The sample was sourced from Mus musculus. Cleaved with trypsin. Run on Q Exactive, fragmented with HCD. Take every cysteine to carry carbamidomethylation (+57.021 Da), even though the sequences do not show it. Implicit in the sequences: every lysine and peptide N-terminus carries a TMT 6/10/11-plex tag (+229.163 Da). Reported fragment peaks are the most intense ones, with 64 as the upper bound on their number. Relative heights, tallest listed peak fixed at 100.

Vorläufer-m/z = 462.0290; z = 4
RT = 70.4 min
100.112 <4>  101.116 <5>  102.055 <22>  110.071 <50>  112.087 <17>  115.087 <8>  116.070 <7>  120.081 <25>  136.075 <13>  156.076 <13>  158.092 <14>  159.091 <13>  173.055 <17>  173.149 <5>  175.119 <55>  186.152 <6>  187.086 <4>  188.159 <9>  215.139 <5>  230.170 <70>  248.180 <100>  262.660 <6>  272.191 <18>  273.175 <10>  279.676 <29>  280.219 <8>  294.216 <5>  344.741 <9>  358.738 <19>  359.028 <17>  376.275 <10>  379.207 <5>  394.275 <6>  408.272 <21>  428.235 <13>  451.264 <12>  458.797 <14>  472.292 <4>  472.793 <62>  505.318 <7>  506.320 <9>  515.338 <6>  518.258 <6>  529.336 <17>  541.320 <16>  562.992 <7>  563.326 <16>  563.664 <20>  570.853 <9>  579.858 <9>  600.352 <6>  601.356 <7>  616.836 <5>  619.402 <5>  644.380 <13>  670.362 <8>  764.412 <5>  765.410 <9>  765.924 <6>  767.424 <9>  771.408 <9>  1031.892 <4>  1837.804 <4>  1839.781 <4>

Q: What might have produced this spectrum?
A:
  KEVELTEINRR, 0.99

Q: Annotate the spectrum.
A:
imm. E 102.055
imm. R-NH3 112.087
y1-NH3 158.092
y1 175.119
cleaved tag 230.170
y4++ 279.676
b1++ 294.216
b2++ 358.738
b3++ 408.272
y3-NH3 428.235
y7++ 451.264
b4++ 472.793
b5++ 529.336
y4-NH3 541.320
b6-H2O++ 570.853
b6++ 579.858
b7++ 644.380
y5-NH3 670.362
y6-NH3 771.408

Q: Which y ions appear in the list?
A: y1, y4 and y7.

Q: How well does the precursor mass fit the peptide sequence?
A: Calculated m/z: 462.0294; error: -0.9 ppm.

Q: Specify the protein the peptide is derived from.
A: 1-phosphatidylinositol 4,5-bisphosphate phosphodiesterase beta-3 (Plcb3, P51432), residues 1117 to 1127.

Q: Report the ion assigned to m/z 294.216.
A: m/z 294.216 is identified as b1++, representing the first residue (K), charge 2+.